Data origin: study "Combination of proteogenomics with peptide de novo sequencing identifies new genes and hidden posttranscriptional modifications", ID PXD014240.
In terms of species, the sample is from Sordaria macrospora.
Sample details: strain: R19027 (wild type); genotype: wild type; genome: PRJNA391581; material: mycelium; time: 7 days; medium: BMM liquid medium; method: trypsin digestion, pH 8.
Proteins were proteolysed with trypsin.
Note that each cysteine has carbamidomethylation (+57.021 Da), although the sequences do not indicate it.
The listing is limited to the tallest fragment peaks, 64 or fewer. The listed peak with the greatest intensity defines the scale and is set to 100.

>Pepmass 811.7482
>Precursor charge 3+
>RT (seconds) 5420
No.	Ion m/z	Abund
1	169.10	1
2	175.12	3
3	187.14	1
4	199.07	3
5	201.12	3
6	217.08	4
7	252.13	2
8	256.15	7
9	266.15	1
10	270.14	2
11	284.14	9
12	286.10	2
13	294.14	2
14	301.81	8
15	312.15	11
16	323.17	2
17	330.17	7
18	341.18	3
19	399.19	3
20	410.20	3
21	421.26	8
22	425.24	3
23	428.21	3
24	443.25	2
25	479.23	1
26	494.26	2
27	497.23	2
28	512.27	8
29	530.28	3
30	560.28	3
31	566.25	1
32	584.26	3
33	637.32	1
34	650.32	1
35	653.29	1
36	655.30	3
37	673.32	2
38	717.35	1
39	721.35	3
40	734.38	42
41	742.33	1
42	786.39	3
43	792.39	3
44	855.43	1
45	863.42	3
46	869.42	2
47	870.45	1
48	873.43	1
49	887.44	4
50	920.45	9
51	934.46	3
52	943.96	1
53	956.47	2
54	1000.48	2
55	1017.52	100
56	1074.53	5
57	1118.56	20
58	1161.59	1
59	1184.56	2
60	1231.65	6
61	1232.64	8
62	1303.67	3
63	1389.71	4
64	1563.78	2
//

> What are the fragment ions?
169.10	PA internal
175.12	y(1)
199.07	b(2)-H2O
201.12	SI internal
217.08	b(2)
252.13	PAT-H2O internal
256.15	PW-CO internal
270.14	PAT internal
284.14	PW internal
312.15	b(3)-H2O
330.17	b(3)
341.18	PATA internal
421.26	y(3)
425.24	b(4)-H2O
428.21	PATAS internal
443.25	b(4)
512.27	b(5)-H2O
530.28	b(5)
717.35	y(6)-NH3
734.38	y(6)
870.45	b(9)
920.45	y(7)
943.96	y(18)-NH3^2+
1000.48	y(8)-NH3
1017.52	y(8)
1118.56	y(9)
1184.56	b(13)-H2O
1231.65	y(10)
1389.71	y(12)
1563.78	y(14)

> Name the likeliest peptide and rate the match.
ESILSPATASSSALTPWPTDFVR
Confidence: 99%

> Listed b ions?
b2, b3, b4, b5 and b9.

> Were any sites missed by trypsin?
No.

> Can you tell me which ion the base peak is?
m/z 1017.52 is y(8): the last 8 residues (PWPTDFVR), charge 1+.

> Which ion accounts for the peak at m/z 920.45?
Ion: y(7). m/z: 920.45. Corresponds to the last 7 residues (WPTDFVR), charge 1+.